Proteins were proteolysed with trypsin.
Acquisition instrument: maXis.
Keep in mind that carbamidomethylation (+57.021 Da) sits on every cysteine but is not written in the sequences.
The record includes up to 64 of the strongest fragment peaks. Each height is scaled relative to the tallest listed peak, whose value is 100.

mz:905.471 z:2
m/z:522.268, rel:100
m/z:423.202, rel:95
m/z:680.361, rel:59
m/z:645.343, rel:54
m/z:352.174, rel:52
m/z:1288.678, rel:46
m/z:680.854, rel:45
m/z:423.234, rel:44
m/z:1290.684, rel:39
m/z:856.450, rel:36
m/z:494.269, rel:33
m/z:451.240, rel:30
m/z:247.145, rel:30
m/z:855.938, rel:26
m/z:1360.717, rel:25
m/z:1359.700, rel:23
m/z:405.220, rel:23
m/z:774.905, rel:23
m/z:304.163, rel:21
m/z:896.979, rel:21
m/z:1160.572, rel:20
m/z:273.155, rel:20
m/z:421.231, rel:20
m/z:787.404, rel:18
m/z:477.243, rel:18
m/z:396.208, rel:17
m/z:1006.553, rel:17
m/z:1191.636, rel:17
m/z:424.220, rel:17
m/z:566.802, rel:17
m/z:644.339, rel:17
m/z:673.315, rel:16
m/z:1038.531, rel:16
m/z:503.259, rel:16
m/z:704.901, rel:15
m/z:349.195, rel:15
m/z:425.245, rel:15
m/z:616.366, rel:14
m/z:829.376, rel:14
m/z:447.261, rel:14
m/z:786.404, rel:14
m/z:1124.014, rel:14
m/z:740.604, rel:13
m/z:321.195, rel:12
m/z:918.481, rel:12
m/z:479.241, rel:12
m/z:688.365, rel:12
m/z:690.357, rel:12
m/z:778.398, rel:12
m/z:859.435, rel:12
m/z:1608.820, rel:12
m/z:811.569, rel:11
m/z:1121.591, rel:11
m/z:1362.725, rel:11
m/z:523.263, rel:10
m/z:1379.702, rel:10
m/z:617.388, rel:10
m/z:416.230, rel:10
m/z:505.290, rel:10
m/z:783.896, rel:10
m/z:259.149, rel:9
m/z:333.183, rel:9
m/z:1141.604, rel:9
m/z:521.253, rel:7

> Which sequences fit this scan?
VFGFAPADLFEIGLEGK
Conf.: very high

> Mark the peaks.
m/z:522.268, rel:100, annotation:b5
m/z:423.202, rel:95, annotation:int. FGFA
m/z:680.361, rel:59, annotation:y13++
m/z:645.343, rel:54, annotation:unknown
m/z:352.174, rel:52, annotation:unknown
m/z:1288.678, rel:46, annotation:y12
m/z:680.854, rel:45, annotation:unknown
m/z:423.234, rel:44, annotation:unknown
m/z:1290.684, rel:39, annotation:unknown
m/z:856.450, rel:36, annotation:unknown
m/z:494.269, rel:33, annotation:y9-H2O++
m/z:451.240, rel:30, annotation:b4
m/z:247.145, rel:30, annotation:b2
m/z:855.938, rel:26, annotation:y16++
m/z:1360.717, rel:25, annotation:unknown
m/z:1359.700, rel:23, annotation:y13
m/z:405.220, rel:23, annotation:unknown
m/z:774.905, rel:23, annotation:unknown
m/z:304.163, rel:21, annotation:b3
m/z:896.979, rel:21, annotation:precursor-NH3++
m/z:1160.572, rel:20, annotation:unknown
m/z:273.155, rel:20, annotation:unknown
m/z:421.231, rel:20, annotation:unknown
m/z:787.404, rel:18, annotation:unknown
m/z:477.243, rel:18, annotation:unknown
m/z:396.208, rel:17, annotation:unknown
m/z:1006.553, rel:17, annotation:unknown
m/z:1191.636, rel:17, annotation:y11
m/z:424.220, rel:17, annotation:unknown
m/z:566.802, rel:17, annotation:unknown
m/z:644.339, rel:17, annotation:unknown
m/z:673.315, rel:16, annotation:int. PADLFE
m/z:1038.531, rel:16, annotation:unknown
m/z:503.259, rel:16, annotation:unknown
m/z:704.901, rel:15, annotation:unknown
m/z:349.195, rel:15, annotation:unknown
m/z:425.245, rel:15, annotation:unknown
m/z:616.366, rel:14, annotation:y6
m/z:829.376, rel:14, annotation:unknown
m/z:447.261, rel:14, annotation:unknown
m/z:786.404, rel:14, annotation:unknown
m/z:1124.014, rel:14, annotation:unknown
m/z:740.604, rel:13, annotation:unknown
m/z:321.195, rel:12, annotation:unknown
m/z:918.481, rel:12, annotation:b9
m/z:479.241, rel:12, annotation:unknown
m/z:688.365, rel:12, annotation:unknown
m/z:690.357, rel:12, annotation:b7
m/z:778.398, rel:12, annotation:unknown
m/z:859.435, rel:12, annotation:unknown
m/z:1608.820, rel:12, annotation:unknown
m/z:811.569, rel:11, annotation:unknown
m/z:1121.591, rel:11, annotation:unknown
m/z:1362.725, rel:11, annotation:unknown
m/z:523.263, rel:10, annotation:unknown
m/z:1379.702, rel:10, annotation:unknown
m/z:617.388, rel:10, annotation:unknown
m/z:416.230, rel:10, annotation:unknown
m/z:505.290, rel:10, annotation:unknown
m/z:783.896, rel:10, annotation:unknown
m/z:259.149, rel:9, annotation:unknown
m/z:333.183, rel:9, annotation:y3
m/z:1141.604, rel:9, annotation:unknown
m/z:521.253, rel:7, annotation:unknown

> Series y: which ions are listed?
y3, y6, y11, y12, y13 and y16.